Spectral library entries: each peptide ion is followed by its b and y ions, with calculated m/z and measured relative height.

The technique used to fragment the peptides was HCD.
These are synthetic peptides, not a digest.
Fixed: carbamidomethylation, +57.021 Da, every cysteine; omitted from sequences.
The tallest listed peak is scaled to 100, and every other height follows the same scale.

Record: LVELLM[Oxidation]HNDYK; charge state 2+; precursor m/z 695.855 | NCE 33
1277.620   6 (y10)
1244.598   6 (b10)
1178.551   54 (y9)
1081.535   21 (b9)
1049.508   31 (y8)
936.424   50 (y7)
823.340   39 (y6)
715.406   3 (b6)
676.305   54 (y5)
639.313   12 (y10 2+)
589.779   15 (y9 2+)
568.370   6 (b5)
539.246   27 (y4)
525.258   13 (y8 2+)
468.716   9 (y7 2+)
455.286   18 (b4)
425.203   11 (y3)
412.174   5 (y6 2+)
342.202   79 (b3)
310.176   79 (y2)
213.160   100 (b2)
147.113   34 (y1)

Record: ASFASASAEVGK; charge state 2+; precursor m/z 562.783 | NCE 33
1053.521   2 (y11)
966.489   14 (y10)
822.363   1 (b9)
819.421   68 (y9)
748.384   100 (y8)
661.352   32 (y7)
590.314   33 (y6)
535.251   1 (b6)
503.282   12 (y5)
483.748   1 (y10 2+)
464.214   2 (b5)
432.245   10 (y4)
377.182   6 (b4)
374.695   1 (y8 2+)
331.179   2 (y7 2+)
306.145   25 (b3)
303.203   28 (y3)
204.134   21 (y2)
159.076   15 (b2)
147.113   7 (y1)

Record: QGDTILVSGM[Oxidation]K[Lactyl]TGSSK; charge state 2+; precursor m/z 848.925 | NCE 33
1396.735   7 (y13)
1295.688   11 (y12)
1182.604   72 (y11)
1069.519   70 (y10)
970.451   100 (y9)
883.419   29 (y8)
826.398   6 (y7)
679.362   17 (y6)
628.330   5 (b6)
535.263   5 (y10 2+)
515.246   17 (b5)
485.729   4 (y9 2+)
479.246   28 (y5)
402.162   23 (b4)
378.198   22 (y4)
321.177   7 (y3)
301.114   18 (b3)
234.145   12 (y2)
186.087   9 (b2)
147.113   17 (y1)

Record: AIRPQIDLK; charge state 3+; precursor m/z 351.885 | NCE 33
794.452   3 (b7)
713.419   6 (y6)
679.425   1 (b6)
616.366   1 (y5)
566.341   22 (b5)
491.806   6 (y8 2+)
488.308   6 (y4)
438.282   3 (b4)
435.264   8 (y7 2+)
375.224   14 (y3)
357.213   3 (y6 2+)
341.230   19 (b3)
283.674   1 (b5 2+)
260.197   95 (y2)
185.128   8 (b2)
171.118   5 (b3 2+)
147.113   100 (y1)